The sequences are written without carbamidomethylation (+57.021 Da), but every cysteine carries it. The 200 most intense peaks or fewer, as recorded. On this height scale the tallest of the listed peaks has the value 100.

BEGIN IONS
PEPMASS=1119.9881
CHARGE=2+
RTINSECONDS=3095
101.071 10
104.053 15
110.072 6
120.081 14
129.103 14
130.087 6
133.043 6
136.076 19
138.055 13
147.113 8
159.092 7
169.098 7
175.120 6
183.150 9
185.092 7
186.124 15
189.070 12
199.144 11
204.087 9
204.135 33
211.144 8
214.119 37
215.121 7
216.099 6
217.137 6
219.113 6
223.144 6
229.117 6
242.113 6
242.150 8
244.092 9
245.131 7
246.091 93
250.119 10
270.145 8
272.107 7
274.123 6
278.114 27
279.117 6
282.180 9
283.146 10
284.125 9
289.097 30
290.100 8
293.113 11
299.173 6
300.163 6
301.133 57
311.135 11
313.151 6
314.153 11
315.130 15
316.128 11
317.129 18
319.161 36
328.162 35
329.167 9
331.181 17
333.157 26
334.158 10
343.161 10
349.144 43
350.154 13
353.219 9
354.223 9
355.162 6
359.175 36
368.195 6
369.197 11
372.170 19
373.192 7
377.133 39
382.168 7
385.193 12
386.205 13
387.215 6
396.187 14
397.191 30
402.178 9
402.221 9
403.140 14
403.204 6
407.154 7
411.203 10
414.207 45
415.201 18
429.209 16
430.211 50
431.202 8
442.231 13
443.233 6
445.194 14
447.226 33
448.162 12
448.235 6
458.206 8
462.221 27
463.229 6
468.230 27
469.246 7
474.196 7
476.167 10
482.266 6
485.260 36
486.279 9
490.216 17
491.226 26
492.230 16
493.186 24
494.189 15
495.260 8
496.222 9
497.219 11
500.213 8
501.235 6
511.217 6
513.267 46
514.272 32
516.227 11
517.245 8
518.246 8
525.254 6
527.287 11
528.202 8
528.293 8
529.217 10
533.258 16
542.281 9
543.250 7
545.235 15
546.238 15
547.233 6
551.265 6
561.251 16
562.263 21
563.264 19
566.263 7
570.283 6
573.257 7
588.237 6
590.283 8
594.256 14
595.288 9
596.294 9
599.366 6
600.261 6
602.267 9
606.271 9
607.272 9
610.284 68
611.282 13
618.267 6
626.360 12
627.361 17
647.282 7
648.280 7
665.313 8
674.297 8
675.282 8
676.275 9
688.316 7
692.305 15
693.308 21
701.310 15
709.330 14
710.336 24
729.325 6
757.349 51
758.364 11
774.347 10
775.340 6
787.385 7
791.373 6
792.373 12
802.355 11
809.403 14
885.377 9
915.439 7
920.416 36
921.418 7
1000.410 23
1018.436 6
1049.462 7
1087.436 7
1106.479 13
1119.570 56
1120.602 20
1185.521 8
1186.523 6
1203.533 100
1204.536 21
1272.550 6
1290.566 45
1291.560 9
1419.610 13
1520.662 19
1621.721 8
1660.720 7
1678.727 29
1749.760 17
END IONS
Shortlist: {"MGGMLAGTTESPGEYFYQDGK": "very strong"}
Modified residues: none | Formula: C97H143N23O34S2 | Calculated monoisotopic mass: 2237.9609 Da | Intensity explained: 35% | Bond coverage: 17 of 20 | Specificity: one end was not made by the enzyme
Assigned peaks:
101.07 Q immonium
104.05 M immonium
120.08 F immonium
129.10 y_1-H2O
130.09 y_1-NH3
136.08 Y immonium
147.11 y_1
186.12 y_2-H2O
189.07 b_2
204.14 y_2
242.11 int. SPG
242.15 int. LAG
246.09 b_3
284.13 int. PGE
319.16 y_3
359.18 int. GGML
373.19 int. GMLA
377.13 b_4
407.15 int. YQD
429.21 y_4-H2O
462.22 a_5
463.23 a_5+i
490.22 b_5
533.26 a_6
561.25 b_6
594.26 int. PGEYF
600.26 b_7-H2O
602.27 y_10^2
610.28 y_5
611.28 y_5+i
701.31 b_8-H2O
757.35 y_6
802.36 b_9-H2O
920.42 y_7
921.42 y_7+i
1018.44 b_11-H2O
1049.46 y_8
1106.48 y_9
1185.52 y_10-H2O
1186.52 y_10-H2O+i
1203.53 y_10
1204.54 y_10+i
1272.55 y_11-H2O
1290.57 y_11
1291.56 y_11+i
1419.61 y_12
1520.66 y_13
1660.72 y_15-H2O
1678.73 y_15
1749.76 y_16

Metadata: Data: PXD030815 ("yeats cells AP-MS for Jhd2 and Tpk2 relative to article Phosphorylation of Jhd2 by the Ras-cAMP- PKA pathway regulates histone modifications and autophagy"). Sample species: Saccharomyces cerevisiae. Sample conditions: material: affinity-purified protein complexes from cell lysate; medium: YPD rich medium; time: grown to OD600 1.0; extract: anti-FLAG or IgG bead affinity purification, on-bead trypsin digest. Proteins were subjected to digestion with trypsin. Fragmentation: HCD; instrument: Q Exactive HF.